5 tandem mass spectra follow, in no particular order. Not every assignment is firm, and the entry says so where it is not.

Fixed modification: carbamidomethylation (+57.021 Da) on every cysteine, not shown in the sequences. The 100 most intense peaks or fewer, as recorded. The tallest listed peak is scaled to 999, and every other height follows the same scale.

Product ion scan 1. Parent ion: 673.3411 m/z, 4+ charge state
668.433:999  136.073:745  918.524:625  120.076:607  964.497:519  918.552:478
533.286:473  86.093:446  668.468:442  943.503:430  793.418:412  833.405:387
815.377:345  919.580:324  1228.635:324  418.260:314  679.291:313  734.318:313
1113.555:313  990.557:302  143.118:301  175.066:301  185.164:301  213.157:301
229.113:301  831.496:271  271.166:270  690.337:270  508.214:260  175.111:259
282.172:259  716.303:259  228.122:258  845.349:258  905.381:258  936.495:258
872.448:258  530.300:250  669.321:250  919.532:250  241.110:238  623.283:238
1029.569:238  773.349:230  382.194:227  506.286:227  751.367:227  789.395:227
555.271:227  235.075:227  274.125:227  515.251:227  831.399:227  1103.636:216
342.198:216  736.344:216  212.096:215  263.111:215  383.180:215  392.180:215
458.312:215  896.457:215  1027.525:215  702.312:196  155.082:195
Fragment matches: 86.093 [Imm-L/I] | 136.073 [Imm-Y] | 185.164 [a2] | 213.157 [b2] | 342.198 [b3] | 418.260 [y4] | 533.286 [y5] | 964.497 [y9]
Putative peptide: VLEVYTTQPGVQFYTGNFLDGTLK [0.90]
Backbone bonds with an ion: 5 of 23 | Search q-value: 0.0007

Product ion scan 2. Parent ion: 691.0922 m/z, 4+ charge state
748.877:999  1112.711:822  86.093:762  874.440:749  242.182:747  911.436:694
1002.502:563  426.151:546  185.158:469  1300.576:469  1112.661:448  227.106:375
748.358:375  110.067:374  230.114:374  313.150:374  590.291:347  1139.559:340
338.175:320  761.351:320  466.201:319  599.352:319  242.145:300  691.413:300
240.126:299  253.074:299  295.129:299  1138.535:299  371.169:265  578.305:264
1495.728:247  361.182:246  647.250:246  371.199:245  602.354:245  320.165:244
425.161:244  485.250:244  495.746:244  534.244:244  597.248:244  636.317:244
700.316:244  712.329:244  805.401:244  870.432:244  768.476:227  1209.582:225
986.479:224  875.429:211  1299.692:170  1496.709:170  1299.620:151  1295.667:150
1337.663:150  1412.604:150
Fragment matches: 338.175 [y2] | 485.250 [y3] | 748.358 [y11^2] | 761.351 [y5] | 874.440 [y6] | 911.436 [b8] | 1002.502 [y7] | 1139.559 [y8] | 1495.728 [y11]
Putative peptide: VIQEPQSELLEPVCHQLFEFYR [0.90]
Backbone bonds with an ion: 8 of 21 | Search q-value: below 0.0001

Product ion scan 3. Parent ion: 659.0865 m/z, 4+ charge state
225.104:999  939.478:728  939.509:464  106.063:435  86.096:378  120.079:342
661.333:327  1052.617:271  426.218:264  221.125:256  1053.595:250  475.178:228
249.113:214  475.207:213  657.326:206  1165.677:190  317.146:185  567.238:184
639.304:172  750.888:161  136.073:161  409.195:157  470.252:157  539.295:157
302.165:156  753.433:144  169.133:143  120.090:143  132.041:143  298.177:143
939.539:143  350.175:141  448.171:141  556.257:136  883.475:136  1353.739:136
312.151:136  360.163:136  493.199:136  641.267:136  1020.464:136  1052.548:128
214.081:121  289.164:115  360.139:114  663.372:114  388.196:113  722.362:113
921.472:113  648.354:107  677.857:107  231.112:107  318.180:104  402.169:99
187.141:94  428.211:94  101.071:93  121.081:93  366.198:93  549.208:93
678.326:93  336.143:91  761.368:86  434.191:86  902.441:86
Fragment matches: 86.096 [Imm-L/I] | 101.071 [Imm-Q] | 120.079 [Imm-F] | 121.081 [Imm-F+i] | 214.081 [b3-H2O] | 289.164 [y2] | 298.177 [internal PVT] | 318.180 [y5-NH3^2] | 350.175 [internal TFT] | 409.195 [y3-NH3] | 426.218 [y3] | 470.252 [y8^2] | 539.295 [y4] | 639.304 [b7-H2O] | 657.326 [b7] | 753.433 [y6] | 921.472 [y8-H2O] | 939.509 [y8] | 1020.464 [b10] | 1165.677 [y10] | 1353.739 [y12]
Putative peptide: SSGQPVTFTDIFGMLIGETLIHNR [0.90]
Backbone bonds with an ion: 9 of 23 | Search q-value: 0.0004

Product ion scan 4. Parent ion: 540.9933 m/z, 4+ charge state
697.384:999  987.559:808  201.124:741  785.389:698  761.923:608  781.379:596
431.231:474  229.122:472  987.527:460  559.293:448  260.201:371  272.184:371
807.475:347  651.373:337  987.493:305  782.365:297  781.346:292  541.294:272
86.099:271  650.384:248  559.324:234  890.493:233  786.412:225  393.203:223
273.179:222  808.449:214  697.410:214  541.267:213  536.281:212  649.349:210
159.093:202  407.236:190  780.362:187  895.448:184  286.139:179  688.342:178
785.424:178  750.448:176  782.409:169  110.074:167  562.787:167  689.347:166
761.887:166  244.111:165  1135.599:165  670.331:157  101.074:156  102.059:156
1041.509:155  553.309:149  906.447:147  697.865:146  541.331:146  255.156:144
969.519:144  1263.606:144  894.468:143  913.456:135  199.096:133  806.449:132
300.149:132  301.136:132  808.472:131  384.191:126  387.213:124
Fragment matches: 159.093 [Imm-W] | 384.191 [y8-H2O^2] | 393.203 [y8^2] | 431.231 [y4] | 559.293 [y6] | 670.331 [y7-H2O] | 688.342 [y7] | 785.389 [y8] | 895.448 [y9-H2O] | 913.456 [y9] | 1041.509 [y11]
Putative peptide: SGNWESSEGWGAQPEGAGAQR [0.90]
Backbone bonds with an ion: 6 of 20 | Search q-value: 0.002

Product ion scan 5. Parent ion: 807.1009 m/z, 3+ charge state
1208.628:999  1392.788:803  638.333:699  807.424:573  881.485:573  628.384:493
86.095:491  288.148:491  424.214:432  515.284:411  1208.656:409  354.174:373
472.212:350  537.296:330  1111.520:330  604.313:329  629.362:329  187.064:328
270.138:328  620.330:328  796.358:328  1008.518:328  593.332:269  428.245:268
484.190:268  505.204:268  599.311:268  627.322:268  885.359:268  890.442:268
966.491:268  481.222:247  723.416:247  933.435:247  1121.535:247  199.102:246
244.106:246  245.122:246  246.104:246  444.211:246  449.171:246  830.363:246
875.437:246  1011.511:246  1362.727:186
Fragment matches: 86.095 [Imm-L/I] | 424.214 [y3] | 515.284 [b5] | 537.296 [y4] | 620.330 [y5-H2O] | 881.485 [y8] | 1208.628 [y11] | 1392.788 [b14-NH3]
Putative peptide: SSLLNILNGLSVPTEGSVTIYNK [0.60]

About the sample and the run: Source species: Homo sapiens. Tryptic digest of 4 µg cell lysate injected directly on a 2 m, 100 µm i.d. monolithic silica C18 capillary column; 8 h gradient at 500 nL/min; TripleTOF 5600; UniProt search, 1% FDR. Digestion: trypsin. Mass spectrometer: TripleTOF 5600.